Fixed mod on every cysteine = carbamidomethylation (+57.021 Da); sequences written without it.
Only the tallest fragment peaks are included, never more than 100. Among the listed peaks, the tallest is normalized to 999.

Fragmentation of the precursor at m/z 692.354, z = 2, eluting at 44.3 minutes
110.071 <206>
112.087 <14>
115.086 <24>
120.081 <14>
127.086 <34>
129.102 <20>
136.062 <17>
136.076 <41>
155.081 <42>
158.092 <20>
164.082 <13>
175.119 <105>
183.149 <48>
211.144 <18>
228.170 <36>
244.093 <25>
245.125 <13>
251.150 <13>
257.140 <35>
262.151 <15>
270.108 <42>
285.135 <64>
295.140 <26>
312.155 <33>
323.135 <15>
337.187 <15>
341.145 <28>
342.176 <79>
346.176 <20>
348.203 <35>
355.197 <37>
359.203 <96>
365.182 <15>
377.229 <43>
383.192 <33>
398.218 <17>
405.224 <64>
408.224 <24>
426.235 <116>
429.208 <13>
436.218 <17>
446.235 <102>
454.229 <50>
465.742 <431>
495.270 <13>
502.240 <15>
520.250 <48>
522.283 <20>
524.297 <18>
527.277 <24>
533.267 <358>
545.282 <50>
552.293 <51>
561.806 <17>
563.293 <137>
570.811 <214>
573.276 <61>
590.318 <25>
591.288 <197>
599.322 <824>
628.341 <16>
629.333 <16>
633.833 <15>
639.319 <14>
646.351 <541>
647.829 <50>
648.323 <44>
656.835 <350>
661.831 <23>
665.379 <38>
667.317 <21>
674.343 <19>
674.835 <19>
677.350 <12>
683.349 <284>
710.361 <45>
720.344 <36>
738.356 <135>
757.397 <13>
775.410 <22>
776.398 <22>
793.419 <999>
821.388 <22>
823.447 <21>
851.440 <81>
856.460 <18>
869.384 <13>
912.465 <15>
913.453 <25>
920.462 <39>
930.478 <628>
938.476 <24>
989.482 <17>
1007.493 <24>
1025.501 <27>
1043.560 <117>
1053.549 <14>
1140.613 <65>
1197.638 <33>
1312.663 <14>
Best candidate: AN[Deamidated]GPLHFISSPSR (0.99)
Modified residues: deamidation on N2
Calculated mass: 1382.6943 Da
Precursor neutral mass: 1382.693 Da
Order not shown by the fragments: none
Assigned peaks:
- 175.12: y1
- 262.15: y2
- 359.20: y3
- 446.24: y4
- 533.27: y5
- 646.35: y6
- 793.42: y7
- 930.48: y8
- 465.74: y8(2+)
- 1043.56: y9
- 522.28: y9(2+)
- 1140.61: y10
- 570.81: y10(2+)
- 1197.64: y11
- 599.32: y11(2+)
- 1312.66: y12
- 656.84: y12(2+)
- 244.09: b3
- 341.15: b4
- 454.23: b5
- 591.29: b6
- 738.36: b7
- 851.44: b8
- 938.48: b9
- 1025.50: b10
- 158.09: y1-NH3
- 245.13: y2-NH3
- 342.18: y3-NH3
- 429.21: y4-NH3
- 628.34: y6-H2O
- 775.41: y7-H2O
- 776.40: y7-NH3
- 912.47: y8-H2O
- 913.45: y8-NH3
- 561.81: y10-H2O(2+)
- 590.32: y11-H2O(2+)
- 647.83: y12-H2O(2+)
- 648.32: y12-NH3(2+)
- 323.14: b4-H2O
- 436.22: b5-H2O
- 573.28: b6-H2O
- 720.34: b7-H2O
- 920.46: b9-H2O
- 1007.49: b10-H2O
- 426.24: a5
- 563.29: a6
- 710.36: a7
- 823.45: a8
- 683.35: precursor-H2O(2+)
- 127.09: int(GP-CO)
- 155.08: int(GP)
- 183.15: int(PL-CO)
- 211.14: int(PL)
- 251.15: int(LH)
- 257.14: int(HF-CO)
- 270.11: int(N[Deamidated]GP)
- 285.14: int(HF)
- 348.20: int(PLH)
- 383.19: int(N[Deamidated]GPL)
- 398.22: int(LHF)
- 405.22: int(GPLH)
- 495.27: int(PLHF)
- 110.07: Imm-H
- 112.09: Imm-R-NH3
- 120.08: Imm-F

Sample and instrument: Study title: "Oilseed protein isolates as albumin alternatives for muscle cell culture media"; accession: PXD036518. The study tests bulk oilseed protein isolates from rapeseed, cottonseed and soybean as cheap replacements for recombinant albumin in serum-free media for bovine muscle stem cells. The isolates were characterized by shotgun proteomics to relate their protein composition to their function in culture. The sample was digested using trypsin. Measured on Orbitrap Exploris 480 (HCD).